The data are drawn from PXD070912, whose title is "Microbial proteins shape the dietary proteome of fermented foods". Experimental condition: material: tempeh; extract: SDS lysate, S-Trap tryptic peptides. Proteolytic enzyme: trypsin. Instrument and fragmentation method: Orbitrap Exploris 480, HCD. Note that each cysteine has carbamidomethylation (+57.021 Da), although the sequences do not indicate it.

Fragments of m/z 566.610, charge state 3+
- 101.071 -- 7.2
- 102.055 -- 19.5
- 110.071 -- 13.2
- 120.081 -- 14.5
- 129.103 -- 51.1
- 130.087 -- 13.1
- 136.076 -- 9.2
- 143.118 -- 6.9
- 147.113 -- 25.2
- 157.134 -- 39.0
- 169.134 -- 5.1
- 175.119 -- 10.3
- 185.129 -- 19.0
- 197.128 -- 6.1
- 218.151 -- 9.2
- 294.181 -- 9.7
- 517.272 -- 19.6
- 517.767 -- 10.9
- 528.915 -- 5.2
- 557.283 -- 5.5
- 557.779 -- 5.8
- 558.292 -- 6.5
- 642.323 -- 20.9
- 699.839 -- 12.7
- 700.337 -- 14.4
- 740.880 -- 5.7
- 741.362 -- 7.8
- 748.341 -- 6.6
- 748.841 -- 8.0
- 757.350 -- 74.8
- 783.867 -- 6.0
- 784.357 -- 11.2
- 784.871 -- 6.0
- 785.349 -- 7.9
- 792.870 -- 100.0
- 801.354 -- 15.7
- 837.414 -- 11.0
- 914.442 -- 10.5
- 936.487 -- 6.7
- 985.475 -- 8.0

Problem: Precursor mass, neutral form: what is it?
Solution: 1696.808 Da [(m/z − 1.00728) × 3].

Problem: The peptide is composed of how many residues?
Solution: A total of 14 residues.

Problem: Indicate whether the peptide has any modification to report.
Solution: Modifications to report: none.

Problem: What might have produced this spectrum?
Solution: LADDEREKGNEFFK, probability 99%

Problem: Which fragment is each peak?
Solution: 102.06 Imm-E | 120.08 Imm-F | 129.10 y1-H2O | 130.09 y1-NH3 | 147.11 y1 | 157.13 a2 | 185.13 b2 | 294.18 y2 | 528.92 y13+++ | 642.32 y10++ | 699.84 y11++ | 700.34 y11++ iso1 | 741.36 y6 | 748.34 y12-H2O++ | 748.84 y12-NH3++ | 757.35 y12++ | 783.87 y13-H2O++ | 784.36 y13-NH3++ | 792.87 y13++